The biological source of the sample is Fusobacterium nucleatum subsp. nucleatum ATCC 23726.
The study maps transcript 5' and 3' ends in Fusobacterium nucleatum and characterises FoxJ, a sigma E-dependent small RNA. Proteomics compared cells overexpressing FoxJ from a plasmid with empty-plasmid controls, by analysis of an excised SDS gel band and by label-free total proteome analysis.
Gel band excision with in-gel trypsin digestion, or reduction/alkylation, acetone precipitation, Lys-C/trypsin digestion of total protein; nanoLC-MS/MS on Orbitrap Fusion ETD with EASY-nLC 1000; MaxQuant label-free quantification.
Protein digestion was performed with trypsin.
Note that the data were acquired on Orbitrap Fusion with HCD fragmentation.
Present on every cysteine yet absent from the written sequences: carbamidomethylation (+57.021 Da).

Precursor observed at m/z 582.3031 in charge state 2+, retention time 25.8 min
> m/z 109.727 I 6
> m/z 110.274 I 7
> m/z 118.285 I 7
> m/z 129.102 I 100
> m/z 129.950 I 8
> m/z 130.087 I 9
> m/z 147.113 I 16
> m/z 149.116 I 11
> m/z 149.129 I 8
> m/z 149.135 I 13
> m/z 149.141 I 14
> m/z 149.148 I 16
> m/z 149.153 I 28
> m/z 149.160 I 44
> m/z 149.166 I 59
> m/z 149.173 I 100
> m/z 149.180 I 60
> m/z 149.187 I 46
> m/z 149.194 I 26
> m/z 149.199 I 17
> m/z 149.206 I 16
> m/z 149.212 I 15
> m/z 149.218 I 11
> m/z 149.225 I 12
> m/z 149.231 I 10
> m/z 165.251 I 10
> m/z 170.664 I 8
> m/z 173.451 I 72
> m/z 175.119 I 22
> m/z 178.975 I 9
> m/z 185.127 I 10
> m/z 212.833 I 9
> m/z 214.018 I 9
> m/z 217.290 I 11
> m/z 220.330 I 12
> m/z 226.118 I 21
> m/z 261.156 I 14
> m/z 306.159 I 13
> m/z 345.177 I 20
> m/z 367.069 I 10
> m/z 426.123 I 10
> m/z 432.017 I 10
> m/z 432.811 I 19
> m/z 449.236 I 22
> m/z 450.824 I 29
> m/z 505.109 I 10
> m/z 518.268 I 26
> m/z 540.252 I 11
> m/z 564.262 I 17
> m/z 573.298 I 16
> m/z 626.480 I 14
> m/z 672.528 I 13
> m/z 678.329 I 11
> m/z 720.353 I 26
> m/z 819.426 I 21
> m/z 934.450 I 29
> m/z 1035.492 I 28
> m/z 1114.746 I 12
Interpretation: KTN[Deamidated]VGVDSTNK
Probability correct: 99%
Modified residues: deamidation on N3; Elemental formula: C47H82N14O20; Backbone bonds with an ion: 8 of 10; Precursor neutral mass: 1162.592 Da; Order not shown by the fragments: G5-V6, S8-T9
Annotated peaks: 129.102 -> y1-H2O, 934.450 -> y9, 1035.492 -> y10, 720.353 -> y7, 449.236 -> y4, 819.426 -> y8, 345.177 -> b3, 564.262 -> y5, 573.298 -> precursor-H2O^2, 147.113 -> y1, 261.156 -> y2, 130.087 -> y1-NH3